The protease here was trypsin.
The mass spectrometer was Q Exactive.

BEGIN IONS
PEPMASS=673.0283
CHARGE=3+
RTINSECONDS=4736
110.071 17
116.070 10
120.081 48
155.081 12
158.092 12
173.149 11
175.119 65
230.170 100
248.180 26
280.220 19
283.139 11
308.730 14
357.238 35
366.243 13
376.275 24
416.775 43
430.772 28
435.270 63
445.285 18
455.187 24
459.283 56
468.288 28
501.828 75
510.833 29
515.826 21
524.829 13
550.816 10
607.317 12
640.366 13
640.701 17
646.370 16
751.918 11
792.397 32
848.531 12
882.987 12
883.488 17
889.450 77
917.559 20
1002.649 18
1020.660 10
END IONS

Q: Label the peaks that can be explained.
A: 175.119 y1 +R, 435.270 y3 +FL, 607.317 y5 +GD, 792.397 y7 +GQ, 889.450 y8 +P, 158.092 y1-NH3, 357.238 b3-H3PO4++, 430.772 b4-H3PO4++, 917.559 b5-H3PO4, 459.283 b5-H3PO4++, 515.826 b6-H3PO4++, 640.366 precursor-H3PO4+++, 155.081 internal-PG, 283.139 internal-PGQ, 455.187 internal-PGQGD, 120.081 F immonium, 230.170 tag ion, 640.701 precursor-H3PO4+++ M+1

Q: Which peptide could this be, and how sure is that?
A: [+229.1629]-K[+229.1629]GS[+79.9663]FGLPGQGDFLR [almost certain, 99%]

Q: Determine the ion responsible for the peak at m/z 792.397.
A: m/z 792.397 is labelled y7, which refers to the last 7 residues (GQGDFLR), charge 1+.

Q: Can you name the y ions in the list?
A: y1, y3, y5, y7 and y8.